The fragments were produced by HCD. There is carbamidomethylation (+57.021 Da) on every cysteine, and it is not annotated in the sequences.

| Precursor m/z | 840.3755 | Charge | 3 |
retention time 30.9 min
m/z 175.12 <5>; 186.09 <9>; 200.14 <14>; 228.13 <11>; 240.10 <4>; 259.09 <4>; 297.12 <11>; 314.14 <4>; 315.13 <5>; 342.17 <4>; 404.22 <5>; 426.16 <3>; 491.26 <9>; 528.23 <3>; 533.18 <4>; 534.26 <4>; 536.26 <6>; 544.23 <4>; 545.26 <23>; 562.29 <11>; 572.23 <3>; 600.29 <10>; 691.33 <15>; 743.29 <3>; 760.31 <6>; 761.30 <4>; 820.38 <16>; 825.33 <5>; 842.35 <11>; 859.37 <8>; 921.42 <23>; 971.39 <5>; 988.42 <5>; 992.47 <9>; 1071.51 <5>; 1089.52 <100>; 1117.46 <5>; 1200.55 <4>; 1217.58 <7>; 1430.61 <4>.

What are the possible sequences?
NLNSDTDVEEGQQPATEEASSAAR [0.99]

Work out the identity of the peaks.
y1 (175.12); internal GQ (186.09); a2 (200.14); b2 (228.13); internal EE (259.09); internal EGQ-H2O (297.12); internal GQQ (314.14); internal EGQ (315.13); b3 (342.17); y4 (404.22); y5 (491.26); internal PATEE (528.23); y11-H2O^2+ (536.26); b5 (544.23); y11^2+ (545.26); y6 (562.29); y12-H2O^2+ (600.29); y7 (691.33); b7-NH3 (743.29); b7 (760.31); y8 (820.38); b8-NH3 (842.35); b8 (859.37); y9 (921.42); b9-NH3 (971.39); b9 (988.42); y10 (992.47); y11-H2O (1071.51); y11 (1089.52); b10 (1117.46); y12-NH3 (1200.55); y12 (1217.58); b13 (1430.61)

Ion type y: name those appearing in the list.
y1, y4, y5, y6, y7, y8, y9, y10, y11 and y12.

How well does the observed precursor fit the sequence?
With a calculated m/z of 840.3758, the error comes to -0.3 ppm.

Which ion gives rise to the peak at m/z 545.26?
The signal at m/z 545.26 corresponds to y11^2+, namely the last 11 residues (PATEEASSAAR), charge 2+.

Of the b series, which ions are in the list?
b2, b3, b5, b7, b8, b9, b10 and b13.